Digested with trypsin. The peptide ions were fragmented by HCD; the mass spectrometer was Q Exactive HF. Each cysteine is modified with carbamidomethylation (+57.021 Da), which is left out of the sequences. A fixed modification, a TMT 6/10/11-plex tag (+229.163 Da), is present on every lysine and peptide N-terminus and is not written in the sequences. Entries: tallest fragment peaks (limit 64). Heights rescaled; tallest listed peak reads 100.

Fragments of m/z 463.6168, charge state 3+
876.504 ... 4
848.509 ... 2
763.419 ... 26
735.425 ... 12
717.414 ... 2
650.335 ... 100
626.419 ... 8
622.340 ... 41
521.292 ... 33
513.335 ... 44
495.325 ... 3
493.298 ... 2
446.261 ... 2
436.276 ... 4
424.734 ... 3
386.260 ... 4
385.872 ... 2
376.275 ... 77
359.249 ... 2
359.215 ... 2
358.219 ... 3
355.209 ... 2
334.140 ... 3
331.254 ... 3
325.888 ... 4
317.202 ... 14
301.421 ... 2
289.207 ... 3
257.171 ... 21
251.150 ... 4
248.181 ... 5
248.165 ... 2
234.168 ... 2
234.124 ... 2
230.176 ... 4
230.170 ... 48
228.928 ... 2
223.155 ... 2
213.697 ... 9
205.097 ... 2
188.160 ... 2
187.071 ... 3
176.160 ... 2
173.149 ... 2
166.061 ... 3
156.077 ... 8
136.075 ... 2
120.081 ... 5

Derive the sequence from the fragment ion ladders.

Precursor m/z 463.6168 at 3+ works out to 1387.829 Da neutral mass.

The y ladder begins at 19.018 (water plus a proton) and is read from the C-terminus:
y1 376.275: +357.257 = K(+229.16)
y2 513.335: +137.060 = H
y3 626.419: +113.084 = L/I
End of the y ladder to MH+: 762.42 = residues left unassigned

b series (read from the N-terminus; start 1.007, a proton):
b1 317.202: +316.195 = S with the terminal +229.16
b3 521.292: +204.090 = a gap, perhaps F + G
b4 650.335: +129.043 = E
b5 763.419: +113.084 = L/I
b6 876.504: +113.085 = L/I
MH+ - H2O - last b ion: 494.32 = a gap, perhaps H + K(+229.16)

Together the steps give S<204.090>ELLHK, with each open stretch written as its mass. L = Leu or Ile.

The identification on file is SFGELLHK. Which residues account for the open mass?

204.090 Da is FG, whose residues add up to 204.090.
Calculated mass 1387.823 Da; observed 1387.829 Da.

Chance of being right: 0.99
Assignments: 120.081 = F immonium; 187.071 = int(GE); 205.097 = int(FG); 223.155 = int(LH-CO); 230.170 = intact tag; 251.150 = int(LH); 257.171 = y2 2+; 289.207 = a1; 317.202 = b1; 334.140 = int(FGE); 358.219 = y7 3+; 359.249 = y1-NH3; 376.275 = y1; 436.276 = a2; 446.261 = b2-H2O; 493.298 = a3; 495.325 = y2-H2O; 513.335 = y2; 521.292 = b3; 622.340 = a4; 626.419 = y3; 650.335 = b4; 735.425 = a5; 763.419 = b5; 848.509 = a6; 876.504 = b6